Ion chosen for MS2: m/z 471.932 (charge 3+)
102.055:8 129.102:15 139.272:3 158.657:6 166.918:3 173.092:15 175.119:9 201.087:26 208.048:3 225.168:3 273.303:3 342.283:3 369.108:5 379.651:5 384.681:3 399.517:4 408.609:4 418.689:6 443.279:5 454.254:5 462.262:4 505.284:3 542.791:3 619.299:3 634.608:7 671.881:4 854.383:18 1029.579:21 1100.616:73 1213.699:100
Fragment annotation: 102.055 = imm E; 173.092 = a_2; 175.119 = y_1; 201.087 = b_2; 671.881 = y_11^2; 1029.579 = y_8; 1100.616 = y_9; 1213.699 = y_10
Likeliest peptide: AEIAAIRQEEKR - good, 90%
Modified residues: none
Bonds covered: 5 of 11
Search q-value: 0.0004
Species: Escherichia coli
Order taken from the database: A5-K11

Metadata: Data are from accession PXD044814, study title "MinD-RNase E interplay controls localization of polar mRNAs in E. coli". The origin of the sample is Escherichia coli. Recorded for this sample: strain: chi1488 (minicell-producing); material: minicells (cell poles); extract: anti-GFP pull-down of MS2-GFP-bound RNA, on-bead tryptic digest. Protein cleavage by trypsin. The spectra were recorded on Q Exactive Plus. Fragments with a clear isotope pattern were recalculated as singly charged ions.